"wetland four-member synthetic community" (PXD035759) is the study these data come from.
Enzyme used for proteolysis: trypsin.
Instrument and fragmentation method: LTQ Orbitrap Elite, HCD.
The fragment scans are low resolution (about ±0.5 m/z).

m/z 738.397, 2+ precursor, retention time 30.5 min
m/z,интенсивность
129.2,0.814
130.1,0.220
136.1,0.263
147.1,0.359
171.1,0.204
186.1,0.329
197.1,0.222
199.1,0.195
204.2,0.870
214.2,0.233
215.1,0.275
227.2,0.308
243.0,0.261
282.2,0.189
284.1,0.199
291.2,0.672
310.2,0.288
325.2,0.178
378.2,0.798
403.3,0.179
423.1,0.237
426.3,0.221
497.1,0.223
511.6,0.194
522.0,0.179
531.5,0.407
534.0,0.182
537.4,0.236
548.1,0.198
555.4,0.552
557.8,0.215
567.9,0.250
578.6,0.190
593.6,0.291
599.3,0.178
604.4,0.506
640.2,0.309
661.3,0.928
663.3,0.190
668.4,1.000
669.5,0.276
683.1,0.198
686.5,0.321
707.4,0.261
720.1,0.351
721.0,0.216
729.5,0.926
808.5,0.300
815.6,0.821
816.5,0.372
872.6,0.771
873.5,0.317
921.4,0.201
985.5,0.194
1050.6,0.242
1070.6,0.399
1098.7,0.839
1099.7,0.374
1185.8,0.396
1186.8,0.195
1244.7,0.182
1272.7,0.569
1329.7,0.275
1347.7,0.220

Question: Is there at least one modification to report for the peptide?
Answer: No, none to report.

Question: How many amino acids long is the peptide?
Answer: It has 14 residues.

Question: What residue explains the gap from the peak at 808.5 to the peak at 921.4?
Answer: Here the gap is 112.9, a match for leucine or isoleucine (L/I) with its residue mass of 113.1.

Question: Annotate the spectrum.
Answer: 147.1 is y1 +K, 204.2 is y2 +G, 291.2 is y3 +S, 378.2 is y4 +S, 604.4 is y6 +PE, 661.3 is y7 +G, 808.5 is y8 +F, 921.4 is y9 +I, 1050.6 is y10 +E, 214.2 is b2 +GR, 426.3 is b4 +IV, 555.4 is b5 +E, 668.4 is b6 +I, 815.6 is b7 +F, 872.6 is b8 +G, 1098.7 is b10 +PE, 1185.8 is b11 +S, 593.6 is b11++, 1272.7 is b12 +S, 1329.7 is b13 +G, 129.2 is y1-H2O, 197.1 is b2-NH3, 310.2 is b3-NH3, 537.4 is b5-H2O, 186.1 is a2 or y2-H2O, 1244.7 is y12-H2O or a12, 729.5 is parent-H2O++, 669.5 is b6 iso1, 816.5 is b7 iso1, 873.5 is b8 iso1, 1099.7 is b10 iso1, 1186.8 is b11 iso1

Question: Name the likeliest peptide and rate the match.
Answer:
1. GRIVEIFGPESSGK | 0.99

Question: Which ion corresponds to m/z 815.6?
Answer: Identity of m/z 815.6: b7 - the first 7 residues (GRIVEIF), charge 1+.

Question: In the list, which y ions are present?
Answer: y1, y2, y3, y4, y6, y7, y8, y9 and y10.

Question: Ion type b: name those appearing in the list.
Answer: b2, b4, b5, b6, b7, b8, b10, b11, b12 and b13.